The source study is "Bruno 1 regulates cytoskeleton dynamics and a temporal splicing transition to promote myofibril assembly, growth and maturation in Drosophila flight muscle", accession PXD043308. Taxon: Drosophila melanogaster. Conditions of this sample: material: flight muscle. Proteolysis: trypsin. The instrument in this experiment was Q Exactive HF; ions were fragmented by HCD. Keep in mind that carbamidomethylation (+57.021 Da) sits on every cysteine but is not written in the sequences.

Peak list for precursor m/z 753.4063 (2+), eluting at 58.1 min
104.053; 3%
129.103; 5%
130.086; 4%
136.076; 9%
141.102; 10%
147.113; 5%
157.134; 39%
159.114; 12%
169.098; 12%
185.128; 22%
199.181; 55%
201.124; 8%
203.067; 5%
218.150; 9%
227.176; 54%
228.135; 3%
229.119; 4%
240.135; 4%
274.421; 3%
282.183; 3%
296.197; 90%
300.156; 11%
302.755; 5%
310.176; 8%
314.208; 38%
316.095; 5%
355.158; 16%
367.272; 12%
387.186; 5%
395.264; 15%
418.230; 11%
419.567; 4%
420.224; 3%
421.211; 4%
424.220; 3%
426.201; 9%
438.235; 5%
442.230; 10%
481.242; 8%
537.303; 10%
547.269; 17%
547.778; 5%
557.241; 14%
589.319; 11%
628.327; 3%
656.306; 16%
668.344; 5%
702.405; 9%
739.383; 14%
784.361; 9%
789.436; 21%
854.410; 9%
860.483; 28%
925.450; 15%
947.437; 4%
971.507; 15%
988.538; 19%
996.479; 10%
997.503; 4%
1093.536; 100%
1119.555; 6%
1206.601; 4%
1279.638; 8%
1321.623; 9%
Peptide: LLSVPAADAMVQYK 99%
Modifications: none; Formula: C68H112N16O20S; Precursor error: +1.4 ppm; Bonds covered: 12 of 13; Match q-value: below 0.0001
Peak labels: 147.113 (y1 +K), 310.176 (y2 +Y), 438.235 (y3 +Q), 537.303 (y4 +V), 668.344 (y5 +M), 739.383 (y6 +A), 854.410 (y7 +D), 925.450 (y8 +A), 996.479 (y9 +A), 1093.536 (y10 +P), 547.269 (y10(2+)), 1279.638 (y12 +SV), 227.176 (b2 +LL), 314.208 (b3 +S), 129.103 (y1-H2O), 130.086 (y1-NH3), 420.224 (y3-H2O), 421.211 (y3-NH3), 296.197 (b3-H2O), 395.264 (b4-H2O), 199.181 (a2), 141.102 (internal-PA-CO), 169.098 (internal-PA), 201.124 (internal-LS), 228.135 (internal-VQ), 240.135 (internal-PAA), 426.201 (internal-PAADA), 557.241 (internal-PAADAM), 104.053 (imm(M)), 136.076 (imm(Y))